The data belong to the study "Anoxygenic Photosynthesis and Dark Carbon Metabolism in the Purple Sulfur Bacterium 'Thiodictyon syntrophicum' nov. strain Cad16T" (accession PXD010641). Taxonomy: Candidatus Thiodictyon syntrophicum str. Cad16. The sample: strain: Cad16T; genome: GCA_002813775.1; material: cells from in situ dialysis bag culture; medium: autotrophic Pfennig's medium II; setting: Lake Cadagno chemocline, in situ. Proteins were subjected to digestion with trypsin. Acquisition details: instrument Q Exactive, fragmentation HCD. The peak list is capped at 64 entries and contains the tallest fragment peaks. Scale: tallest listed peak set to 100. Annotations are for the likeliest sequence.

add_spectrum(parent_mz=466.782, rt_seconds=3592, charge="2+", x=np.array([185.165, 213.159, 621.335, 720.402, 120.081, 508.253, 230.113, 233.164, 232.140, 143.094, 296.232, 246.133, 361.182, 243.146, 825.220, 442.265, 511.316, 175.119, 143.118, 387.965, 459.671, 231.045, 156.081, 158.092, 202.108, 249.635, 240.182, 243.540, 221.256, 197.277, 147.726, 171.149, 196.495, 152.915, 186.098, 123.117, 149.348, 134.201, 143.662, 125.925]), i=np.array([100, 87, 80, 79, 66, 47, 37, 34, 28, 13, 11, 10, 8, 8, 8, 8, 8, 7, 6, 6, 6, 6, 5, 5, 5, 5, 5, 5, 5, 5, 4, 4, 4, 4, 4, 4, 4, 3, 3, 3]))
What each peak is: 175.119 y1+, 232.140 y2+, 361.182 y3+, 508.253 y4+, 621.335 y5+, 720.402 y6+, 213.159 b2+, 158.092 y1-NH3+, 185.165 a2+, 120.081 F immonium
Candidates:
#1 VLVIFEGR, probability 0.99
Formula: C44H73N11O11; Theoretical neutral mass: 931.5491 Da; Bond coverage: 6 of 7; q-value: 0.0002; Species: Candidatus Thiodictyon; Observed mass: 931.549 Da